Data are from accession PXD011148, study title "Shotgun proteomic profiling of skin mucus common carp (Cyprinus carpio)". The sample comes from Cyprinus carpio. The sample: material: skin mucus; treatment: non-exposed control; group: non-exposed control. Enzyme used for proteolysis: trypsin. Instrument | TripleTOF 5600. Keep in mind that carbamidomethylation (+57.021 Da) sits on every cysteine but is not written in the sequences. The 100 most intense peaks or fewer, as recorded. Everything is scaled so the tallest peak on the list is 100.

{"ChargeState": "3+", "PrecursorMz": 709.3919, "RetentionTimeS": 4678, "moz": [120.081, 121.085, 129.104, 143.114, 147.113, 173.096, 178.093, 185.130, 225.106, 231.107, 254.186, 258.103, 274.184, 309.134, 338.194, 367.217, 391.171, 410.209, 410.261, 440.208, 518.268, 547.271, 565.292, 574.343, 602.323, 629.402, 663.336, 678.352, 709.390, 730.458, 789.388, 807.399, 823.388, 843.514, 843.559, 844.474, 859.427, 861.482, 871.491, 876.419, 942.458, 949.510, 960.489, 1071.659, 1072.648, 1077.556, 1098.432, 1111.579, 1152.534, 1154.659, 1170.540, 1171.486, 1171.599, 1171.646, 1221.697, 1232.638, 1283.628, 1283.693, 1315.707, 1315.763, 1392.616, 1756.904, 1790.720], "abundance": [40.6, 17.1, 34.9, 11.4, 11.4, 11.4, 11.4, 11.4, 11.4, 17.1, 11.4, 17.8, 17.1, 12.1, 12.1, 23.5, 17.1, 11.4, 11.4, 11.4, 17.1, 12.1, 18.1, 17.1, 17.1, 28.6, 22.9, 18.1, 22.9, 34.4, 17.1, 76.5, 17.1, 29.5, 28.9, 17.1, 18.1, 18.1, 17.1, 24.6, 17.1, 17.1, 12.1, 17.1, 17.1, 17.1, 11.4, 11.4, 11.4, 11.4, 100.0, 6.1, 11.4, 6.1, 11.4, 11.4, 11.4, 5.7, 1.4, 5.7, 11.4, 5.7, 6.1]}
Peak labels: y1 +K (147.113) | y5 (629.402) | y6 +T (730.458) | y9 +DIL (1071.659) | b6 (678.352) | b7 +E (807.399) | b10 +FTD (1170.540) | b11 +I (1283.628) | y1-H2O (129.104) | b7-H2O (789.388) | b10-H2O (1152.534) | parent^3 (709.390) | Imm-F (120.081)
Sequence: RYGSTLEFTDILTLVNRK - probable
Calculated monoisotopic mass: 2125.1532 Da; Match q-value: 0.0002; Observed mass: 2125.154 Da; Order not shown by the fragments: R1-L6, F8-T9, L14-R17